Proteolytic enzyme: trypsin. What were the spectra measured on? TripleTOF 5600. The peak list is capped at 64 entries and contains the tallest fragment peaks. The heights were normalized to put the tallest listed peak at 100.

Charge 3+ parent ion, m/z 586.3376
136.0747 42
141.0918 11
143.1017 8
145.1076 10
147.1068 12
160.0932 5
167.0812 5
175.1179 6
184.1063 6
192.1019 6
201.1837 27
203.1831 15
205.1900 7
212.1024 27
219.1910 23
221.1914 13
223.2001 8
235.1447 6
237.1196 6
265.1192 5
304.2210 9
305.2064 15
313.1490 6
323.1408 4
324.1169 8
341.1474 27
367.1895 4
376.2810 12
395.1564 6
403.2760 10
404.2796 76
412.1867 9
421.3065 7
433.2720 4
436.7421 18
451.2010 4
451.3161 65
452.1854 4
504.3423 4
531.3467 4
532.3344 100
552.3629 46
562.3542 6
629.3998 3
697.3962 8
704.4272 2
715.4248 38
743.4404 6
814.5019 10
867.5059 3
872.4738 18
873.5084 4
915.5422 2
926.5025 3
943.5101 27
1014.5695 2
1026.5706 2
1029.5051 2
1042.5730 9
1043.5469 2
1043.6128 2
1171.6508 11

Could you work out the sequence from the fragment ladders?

The precursor is at m/z 586.3376, its charge is 3+, and its neutral mass is 1755.991 Da.

y series, C-terminal residue first, counted from water plus a proton (19.018):
y1 451.3161: +432.2983 = K(+304.21)
y2 552.3629: +101.0468 = T
y3 715.4248: +163.0619 = Y
y4 814.5019: +99.0771 = V
y6 1014.5695: +200.0676 = a gap (could be A + E, in either order)
Beyond the last y ion, up to the whole peptide (MH+): 742.43 = an open gap

b ions: N-terminus first, starting mass one proton (1.007):
b1 404.2796: +403.2723 = V with the terminal +304.21
b2 532.3344: +128.0548 = Q
b4 743.4404: +211.1060 = a gap (could be N + P, in either order)
b5 872.4738: +129.0334 = E
b6 943.5101: +71.0363 = A
b7 1042.5730: +99.0629 = V
How far from the last b ion to MH+ minus water? 696.41 = an open gap

Putting the steps together: (+304.21)-VQ{211.1060}EAVYTK(+304.21). This is not a full sequence.

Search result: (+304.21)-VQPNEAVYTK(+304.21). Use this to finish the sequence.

The gap of 211.1060 is PN, calculated 211.096.
Whole peptide: calculated 1755.998 Da, measured 1755.991.

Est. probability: 99%
Fragment ions: 532.3344 is b2 | 404.2796 is b1 | 451.3161 is y1 | 552.3629 is y2 | 136.0747 is immonium Y | 715.4248 is y3 | 212.1024 is internal PN | 943.5101 is b6 | 872.4738 is b5 | 376.2810 is a1 | 814.5019 is y4 | 1042.5730 is b7 | 743.4404 is b4 | 184.1063 is internal PN-CO | 265.1192 is internal YT | 504.3423 is a2 | 1014.5695 is y6